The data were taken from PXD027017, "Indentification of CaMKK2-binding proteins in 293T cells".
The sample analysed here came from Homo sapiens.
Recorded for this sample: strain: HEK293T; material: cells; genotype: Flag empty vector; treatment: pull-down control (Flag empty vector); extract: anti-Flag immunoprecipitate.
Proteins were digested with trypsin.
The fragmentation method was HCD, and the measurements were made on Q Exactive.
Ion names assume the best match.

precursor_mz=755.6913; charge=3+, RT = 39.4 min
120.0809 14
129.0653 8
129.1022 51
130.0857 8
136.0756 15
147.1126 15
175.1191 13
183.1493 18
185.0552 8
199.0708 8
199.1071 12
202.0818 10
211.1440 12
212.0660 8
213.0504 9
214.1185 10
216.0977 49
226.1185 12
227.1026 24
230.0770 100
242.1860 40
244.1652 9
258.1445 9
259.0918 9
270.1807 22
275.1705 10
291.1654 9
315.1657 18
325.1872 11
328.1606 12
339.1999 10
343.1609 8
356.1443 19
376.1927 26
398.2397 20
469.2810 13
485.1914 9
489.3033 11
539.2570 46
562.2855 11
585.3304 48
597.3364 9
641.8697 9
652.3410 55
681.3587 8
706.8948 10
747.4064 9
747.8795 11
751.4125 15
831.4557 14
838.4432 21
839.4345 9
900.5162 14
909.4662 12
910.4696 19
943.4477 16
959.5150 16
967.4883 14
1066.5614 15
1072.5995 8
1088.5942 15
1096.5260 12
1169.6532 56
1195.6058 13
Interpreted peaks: y1 = 175.1191; y3 = 376.1927; y4 = 539.2570; y5 = 652.3410; y6 = 751.4125; y7 = 838.4432; y8 = 967.4883; y9 = 1096.5260; b2 = 270.1807; b3 = 398.2397; b4 = 469.2810; b5 = 597.3364; b9 = 943.4477; a1 = 129.1022; a2 = 242.1860; int QAQ = 328.1606; int PEE = 356.1443; int PEEE = 485.1914; imm Y = 136.0756
Potential peptides:
1. (cam)-VLQAQGSSDPEEESVLYSNR, probability 70%
2. something unlisted, probability 30%
Measured neutral mass: 2264.052 Da